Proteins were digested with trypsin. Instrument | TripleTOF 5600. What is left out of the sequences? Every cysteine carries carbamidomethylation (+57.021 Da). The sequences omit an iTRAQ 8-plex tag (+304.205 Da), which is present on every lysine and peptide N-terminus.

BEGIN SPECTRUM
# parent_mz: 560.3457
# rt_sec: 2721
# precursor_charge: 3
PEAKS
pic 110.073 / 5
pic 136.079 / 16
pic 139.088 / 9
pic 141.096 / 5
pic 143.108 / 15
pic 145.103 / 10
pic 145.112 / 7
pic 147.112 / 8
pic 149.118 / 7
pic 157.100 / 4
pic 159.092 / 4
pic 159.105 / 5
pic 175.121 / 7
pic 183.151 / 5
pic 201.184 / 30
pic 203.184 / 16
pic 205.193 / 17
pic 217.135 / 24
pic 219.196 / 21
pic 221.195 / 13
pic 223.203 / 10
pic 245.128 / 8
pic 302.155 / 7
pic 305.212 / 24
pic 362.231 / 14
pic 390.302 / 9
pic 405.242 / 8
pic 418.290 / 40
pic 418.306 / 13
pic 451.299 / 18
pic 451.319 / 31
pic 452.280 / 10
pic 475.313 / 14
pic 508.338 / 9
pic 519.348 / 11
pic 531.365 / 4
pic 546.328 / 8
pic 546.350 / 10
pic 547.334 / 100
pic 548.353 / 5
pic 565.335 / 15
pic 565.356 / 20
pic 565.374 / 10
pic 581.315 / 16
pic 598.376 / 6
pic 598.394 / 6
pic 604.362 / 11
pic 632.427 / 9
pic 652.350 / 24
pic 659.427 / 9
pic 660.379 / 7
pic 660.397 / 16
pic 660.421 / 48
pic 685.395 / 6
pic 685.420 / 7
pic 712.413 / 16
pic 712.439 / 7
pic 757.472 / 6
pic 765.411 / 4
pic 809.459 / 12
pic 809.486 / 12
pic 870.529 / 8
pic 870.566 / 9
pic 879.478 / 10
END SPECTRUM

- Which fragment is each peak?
  451.319: y1+ +K, 508.338: y2+ +G, 565.356: y3+ +G, 712.439: y4+ +F, 809.486: y5+ +P, 405.242: y5++, 418.290: b1+ +I, 547.334: b2+ +E, 660.421: b3+ +I, 757.472: b4+ +P, 870.566: b5+ +L, 390.302: a1+, 519.348: a2+, 632.427: a3+, 305.212: cleaved tag

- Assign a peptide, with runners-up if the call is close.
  {"IEIPLPFGGK": "99%"}

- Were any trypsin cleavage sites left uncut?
  No missed cleavages.